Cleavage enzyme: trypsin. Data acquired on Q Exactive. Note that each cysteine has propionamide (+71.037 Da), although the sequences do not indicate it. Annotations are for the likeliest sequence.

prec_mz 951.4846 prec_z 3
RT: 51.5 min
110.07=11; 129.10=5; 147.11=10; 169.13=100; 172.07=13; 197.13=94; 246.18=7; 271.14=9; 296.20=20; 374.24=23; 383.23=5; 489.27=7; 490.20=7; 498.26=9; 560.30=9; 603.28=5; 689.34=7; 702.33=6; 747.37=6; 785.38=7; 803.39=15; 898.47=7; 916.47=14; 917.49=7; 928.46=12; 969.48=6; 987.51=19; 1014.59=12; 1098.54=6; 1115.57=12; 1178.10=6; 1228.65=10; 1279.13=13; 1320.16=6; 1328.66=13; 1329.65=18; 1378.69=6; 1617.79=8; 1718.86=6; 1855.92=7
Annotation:
y1 147.11
y2 246.18
y4 374.24
y5 489.27
y6 560.30
y7 689.34
y8 803.39
y9 916.47
y10 987.51
y11 1115.57
y12 1228.65
y16 1617.79
y17 1718.86
y18 1855.92
y18^2 928.46
y23^2 1178.10
y25^2 1279.13
y26^2 1328.66
b2 197.13
b3 296.20
b4 383.23
b5 498.26
b8 785.38
b9 898.47
b15^2 747.37
y1-H2O 129.10
y11-NH3 1098.54
y26-NH3^2 1320.16
a2 169.13
internal NG 172.07
imm. H 110.07
Sequence: PVVSDGMVLVHTSNGMLQALNEADGAVK
ID confidence: 0.99
Mods: none | Monoisotopic mass: 2851.4208 Da | Matched intensity: 87% | Bonds covered: 21 of 27 | Order not shown by the fragments: P1-V2, G6-V8, S13-G15, G25-A26